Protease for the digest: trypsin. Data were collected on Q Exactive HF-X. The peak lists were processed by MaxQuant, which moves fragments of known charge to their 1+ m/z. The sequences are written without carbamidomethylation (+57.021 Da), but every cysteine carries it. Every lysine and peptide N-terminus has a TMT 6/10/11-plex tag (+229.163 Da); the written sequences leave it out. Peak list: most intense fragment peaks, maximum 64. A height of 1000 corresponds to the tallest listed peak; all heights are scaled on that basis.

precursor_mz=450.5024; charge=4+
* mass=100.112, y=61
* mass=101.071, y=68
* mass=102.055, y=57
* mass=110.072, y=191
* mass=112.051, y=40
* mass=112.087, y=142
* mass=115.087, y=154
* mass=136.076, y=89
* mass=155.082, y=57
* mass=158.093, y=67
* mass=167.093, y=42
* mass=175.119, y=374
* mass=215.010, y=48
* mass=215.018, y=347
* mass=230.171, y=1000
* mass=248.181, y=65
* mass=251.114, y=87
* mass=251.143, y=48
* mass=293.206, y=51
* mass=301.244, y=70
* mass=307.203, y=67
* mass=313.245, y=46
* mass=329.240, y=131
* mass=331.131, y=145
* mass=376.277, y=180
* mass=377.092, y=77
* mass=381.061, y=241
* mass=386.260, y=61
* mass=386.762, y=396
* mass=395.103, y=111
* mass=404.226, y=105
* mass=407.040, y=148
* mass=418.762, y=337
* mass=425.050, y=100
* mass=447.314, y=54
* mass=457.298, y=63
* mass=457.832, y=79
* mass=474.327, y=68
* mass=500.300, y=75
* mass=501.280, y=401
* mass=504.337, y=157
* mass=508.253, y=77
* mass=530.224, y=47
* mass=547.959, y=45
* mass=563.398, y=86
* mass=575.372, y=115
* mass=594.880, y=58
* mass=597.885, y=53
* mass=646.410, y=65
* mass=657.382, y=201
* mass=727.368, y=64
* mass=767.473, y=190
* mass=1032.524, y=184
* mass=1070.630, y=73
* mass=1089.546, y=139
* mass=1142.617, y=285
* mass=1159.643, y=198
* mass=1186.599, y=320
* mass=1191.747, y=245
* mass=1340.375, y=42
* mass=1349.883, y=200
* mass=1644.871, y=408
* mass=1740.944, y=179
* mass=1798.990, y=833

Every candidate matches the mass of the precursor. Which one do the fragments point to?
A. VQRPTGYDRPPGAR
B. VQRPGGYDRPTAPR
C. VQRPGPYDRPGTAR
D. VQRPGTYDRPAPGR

Result: C, VQRPGPYDRPGTAR.

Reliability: very high
Fragment ions: 101.07 (Imm-Q); 112.09 (Imm-R-NH3); 136.08 (Imm-Y); 158.09 (y1-NH3); 175.12 (y1); 230.17 (tag ion); 251.14 (y5++); 301.24 (a1); 307.20 (b3++); 329.24 (b1); 404.23 (y4); 457.30 (b2); 501.28 (y5); 508.25 (y9-NH3++); 530.22 (internal PGPYD); 657.38 (y6); 727.37 (y13-NH3++); 767.47 (b5); 1032.52 (y9); 1089.55 (y10); 1142.62 (b8); 1186.60 (y11); 1798.99 (precursor)